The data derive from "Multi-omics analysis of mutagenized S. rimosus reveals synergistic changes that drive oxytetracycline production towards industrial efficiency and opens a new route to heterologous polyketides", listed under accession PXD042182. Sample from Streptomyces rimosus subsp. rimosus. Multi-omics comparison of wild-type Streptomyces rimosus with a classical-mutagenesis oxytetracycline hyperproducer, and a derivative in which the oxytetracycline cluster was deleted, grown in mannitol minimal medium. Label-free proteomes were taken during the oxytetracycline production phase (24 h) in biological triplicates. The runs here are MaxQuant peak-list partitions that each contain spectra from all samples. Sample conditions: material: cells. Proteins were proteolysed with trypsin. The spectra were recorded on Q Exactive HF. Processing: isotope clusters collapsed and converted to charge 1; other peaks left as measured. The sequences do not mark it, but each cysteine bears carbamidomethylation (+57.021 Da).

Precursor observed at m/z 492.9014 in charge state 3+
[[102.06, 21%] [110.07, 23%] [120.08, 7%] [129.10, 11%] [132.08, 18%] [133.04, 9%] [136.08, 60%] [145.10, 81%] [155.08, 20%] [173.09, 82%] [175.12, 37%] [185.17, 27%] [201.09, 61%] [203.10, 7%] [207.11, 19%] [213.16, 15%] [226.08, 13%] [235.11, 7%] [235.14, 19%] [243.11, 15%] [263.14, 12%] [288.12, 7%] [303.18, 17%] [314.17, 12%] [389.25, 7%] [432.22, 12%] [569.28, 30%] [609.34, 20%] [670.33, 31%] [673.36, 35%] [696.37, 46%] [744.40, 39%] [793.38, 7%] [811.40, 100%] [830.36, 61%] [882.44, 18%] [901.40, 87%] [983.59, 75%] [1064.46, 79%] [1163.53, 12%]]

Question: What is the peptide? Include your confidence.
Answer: AEIVYACTHEGAR
Chance of being right: 99%

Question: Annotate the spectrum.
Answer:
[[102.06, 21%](imm E) [110.07, 23%](imm H) [120.08, 7%](unassigned) [129.10, 11%](unassigned) [132.08, 18%](unassigned) [133.04, 9%](imm C(cam)) [136.08, 60%](imm Y) [145.10, 81%](unassigned) [155.08, 20%](unassigned) [173.09, 82%](a_2) [175.12, 37%](y_1) [185.17, 27%](internal IV-CO) [201.09, 61%](b_2) [203.10, 7%](unassigned) [207.11, 19%](internal YA-CO) [213.16, 15%](internal IV) [226.08, 13%](unassigned) [235.11, 7%](internal YA) [235.14, 19%](internal VY-CO) [243.11, 15%](unassigned) [263.14, 12%](internal VY) [288.12, 7%](unassigned) [303.18, 17%](y_3) [314.17, 12%](b_3) [389.25, 7%](unassigned) [432.22, 12%](y_4) [569.28, 30%](y_5) [609.34, 20%](unassigned) [670.33, 31%](y_6) [673.36, 35%](unassigned) [696.37, 46%](unassigned) [744.40, 39%](unassigned) [793.38, 7%](unassigned) [811.40, 100%](unassigned) [830.36, 61%](y_7) [882.44, 18%](unassigned) [901.40, 87%](y_8) [983.59, 75%](unassigned) [1064.46, 79%](y_9) [1163.53, 12%](y_10)]

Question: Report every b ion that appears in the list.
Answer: b2 and b3.